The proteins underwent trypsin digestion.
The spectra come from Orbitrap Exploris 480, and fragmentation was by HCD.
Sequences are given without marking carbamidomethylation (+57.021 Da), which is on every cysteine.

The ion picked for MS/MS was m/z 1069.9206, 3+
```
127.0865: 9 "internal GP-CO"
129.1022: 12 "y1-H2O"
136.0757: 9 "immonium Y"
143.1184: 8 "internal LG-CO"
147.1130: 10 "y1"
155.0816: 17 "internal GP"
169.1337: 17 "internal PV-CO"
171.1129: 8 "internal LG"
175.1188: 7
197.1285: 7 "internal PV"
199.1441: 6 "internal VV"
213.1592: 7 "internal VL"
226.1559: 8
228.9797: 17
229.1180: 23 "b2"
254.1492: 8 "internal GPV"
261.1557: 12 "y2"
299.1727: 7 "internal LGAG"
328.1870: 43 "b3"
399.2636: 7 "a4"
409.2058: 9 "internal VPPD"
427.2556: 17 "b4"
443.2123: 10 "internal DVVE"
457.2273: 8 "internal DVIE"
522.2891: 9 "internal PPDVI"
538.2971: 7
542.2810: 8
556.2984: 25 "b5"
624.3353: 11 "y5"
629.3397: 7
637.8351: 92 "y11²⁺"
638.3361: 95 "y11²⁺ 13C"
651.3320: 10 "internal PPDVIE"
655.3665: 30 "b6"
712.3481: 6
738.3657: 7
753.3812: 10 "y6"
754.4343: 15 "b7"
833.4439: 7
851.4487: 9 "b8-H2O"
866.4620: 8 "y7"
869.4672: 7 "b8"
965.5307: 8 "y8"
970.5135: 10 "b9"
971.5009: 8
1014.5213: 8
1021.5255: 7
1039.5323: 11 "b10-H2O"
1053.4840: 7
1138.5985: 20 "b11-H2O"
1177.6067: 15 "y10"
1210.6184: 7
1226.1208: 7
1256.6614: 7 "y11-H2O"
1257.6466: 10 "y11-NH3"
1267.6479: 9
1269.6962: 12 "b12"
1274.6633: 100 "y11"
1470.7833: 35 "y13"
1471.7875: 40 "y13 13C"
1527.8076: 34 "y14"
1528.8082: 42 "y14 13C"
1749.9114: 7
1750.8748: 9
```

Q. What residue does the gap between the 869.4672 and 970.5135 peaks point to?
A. The gap amounts to 101.0463; the matching residue is threonine (T) at residue mass 101.0477.

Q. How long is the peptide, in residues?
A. A total of 31 residues.

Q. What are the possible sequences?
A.
#1 LDVVEVVDTSVLLGAGIGPVPPDVIESLYNK [0.99]

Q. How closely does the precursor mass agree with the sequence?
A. Referenced to the computed m/z of 1069.9181, the error is +2.3 ppm.